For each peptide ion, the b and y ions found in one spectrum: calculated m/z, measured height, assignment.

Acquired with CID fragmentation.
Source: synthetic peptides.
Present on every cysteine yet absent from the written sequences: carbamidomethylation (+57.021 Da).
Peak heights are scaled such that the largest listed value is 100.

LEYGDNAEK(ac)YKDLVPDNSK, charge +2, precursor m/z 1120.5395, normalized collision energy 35
348.188 5 y3
463.215 3 y4
560.267 92 y5
578.246 1 b5
659.336 8 y6
674.859 1 y11++
763.326 2 b7
772.420 12 y7
831.920 18 y14++
840.909 1 b14++
887.447 12 y8
889.434 2 y15++
892.368 2 b8
917.945 3 y16++
999.476 20 y17++
1003.971 1 b17++
1015.542 9 y9
1047.487 1 b18++
1062.474 6 b9
1063.997 3 y18++
1178.605 13 y10
1225.537 9 b10
1348.711 10 y11
1353.632 3 b11
1468.659 16 b12
1477.753 7 y12
1548.790 4 y13
1581.743 13 b13
1662.833 12 y14
1680.812 100 b14
1777.860 2 y15
1892.891 9 b16

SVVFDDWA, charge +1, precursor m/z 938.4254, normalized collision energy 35
433.245 3 b4
548.271 7 b5
653.257 28 y5
663.298 32 b6
752.325 24 y6
849.378 100 b7
851.393 4 y7

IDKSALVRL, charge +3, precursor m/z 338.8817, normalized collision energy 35
194.139 2 y3++
229.118 2 b2
250.681 9 y4++
258.145 2 b5++
288.203 6 y2
314.687 9 b6++
329.716 2 y6++
357.213 1 b3
387.271 33 y3
393.763 15 y7++
442.272 7 b8++
451.277 100 y8++
500.355 6 y4
515.282 7 b5
571.393 1 y5
628.366 2 b6
658.425 4 y6

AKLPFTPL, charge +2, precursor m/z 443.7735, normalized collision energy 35
200.139 48 b2
229.155 71 y2
313.223 17 b3
330.202 16 y3
378.226 7 b7++
410.276 4 b4
477.271 4 y4
557.345 15 b5
574.324 36 y5
658.392 70 b6
687.408 100 y6

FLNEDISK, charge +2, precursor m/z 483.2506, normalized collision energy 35
234.145 8 y2
261.160 23 b2
347.229 3 y3
375.203 3 b3
409.716 3 y7++
462.256 4 y4
504.245 1 b4
591.298 9 y5
619.272 2 b5
705.341 100 y6
732.356 2 b6
818.425 15 y7
819.388 7 b7

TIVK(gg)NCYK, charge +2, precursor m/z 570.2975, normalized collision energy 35
215.139 14 b2
310.176 2 y2
314.207 7 b3
413.697 2 y5++
463.232 100 y6++
470.207 4 y3
519.774 5 y7++
556.345 10 b4
584.250 23 y4
670.388 2 b5
826.388 27 y5
830.419 2 b6
925.456 44 y6
993.482 8 b7

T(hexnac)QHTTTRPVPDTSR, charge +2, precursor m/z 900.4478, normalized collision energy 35
363.199 81 y3
478.226 2 y4
515.252 6 b7++
565.302 1 y10++
570.252 1 b3
575.278 8 y5
615.826 4 y11++
684.355 7 y12++
748.384 3 y13++
769.876 4 b12++
771.400 30 y7
772.347 27 b5
873.395 7 b6
1028.548 2 y9
1029.496 11 b7
1225.617 4 b9
1230.644 2 y11
1322.670 3 b10
1437.697 100 b11
1538.745 2 b12
1625.777 4 b13

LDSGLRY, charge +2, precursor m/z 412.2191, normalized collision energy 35
182.081 20 y1
229.118 51 b2
298.164 4 y5++
316.150 8 b3
321.682 3 b6++
338.182 10 y2
355.677 6 y6++
373.172 2 b4
451.266 8 y3
486.256 3 b5
508.288 13 y4
595.320 100 y5
642.357 16 b6
710.347 13 y6